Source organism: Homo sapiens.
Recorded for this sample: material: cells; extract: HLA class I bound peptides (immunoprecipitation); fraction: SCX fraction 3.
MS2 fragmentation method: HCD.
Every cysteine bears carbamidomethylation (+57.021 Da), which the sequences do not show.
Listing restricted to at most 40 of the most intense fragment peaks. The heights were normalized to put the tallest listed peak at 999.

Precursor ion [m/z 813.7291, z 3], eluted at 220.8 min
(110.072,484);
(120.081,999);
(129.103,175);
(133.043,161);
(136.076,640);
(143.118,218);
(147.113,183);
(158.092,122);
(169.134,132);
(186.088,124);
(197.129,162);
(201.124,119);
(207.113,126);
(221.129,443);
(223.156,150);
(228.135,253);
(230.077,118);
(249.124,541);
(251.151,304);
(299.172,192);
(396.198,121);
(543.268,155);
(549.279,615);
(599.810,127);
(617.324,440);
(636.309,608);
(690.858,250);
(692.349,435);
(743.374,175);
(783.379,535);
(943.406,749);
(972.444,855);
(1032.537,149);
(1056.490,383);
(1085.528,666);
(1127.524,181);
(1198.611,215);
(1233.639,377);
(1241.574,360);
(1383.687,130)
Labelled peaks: {"y_4+": 549.279, "y_5+": 636.309, "y_6+": 783.379, "y_7+": 943.406, "y_8+": 1056.490, "y_9+": 1127.524, "y_10+": 1241.574, "b_2+": 251.151, "b_6+": 743.374, "b_9+": 972.444, "b_10+": 1085.528, "b_10++": 543.268, "b_11+": 1198.611, "b_11++": 599.810, "b_13+": 1383.687, "b_13++": 692.349, "a_2+": 223.156, "int. NA-CO": 158.092, "int. NA": 186.088, "int. IN": 228.135, "int. DGG": 230.077, "int. INA": 299.172, "immonium H": 110.072, "immonium F": 120.081, "immonium C(cam)": 133.043, "immonium Y": 136.076}
Candidates:
  HLYTLDGGDIINALCFSPNRY [0.99]
PTMs: only the fixed ones
Error: -1.4 ppm
Bond coverage: 11 of 20
From protein: Small ribosomal subunit protein RACK1 (RACK1, P63244)
Taxon: Homo sapiens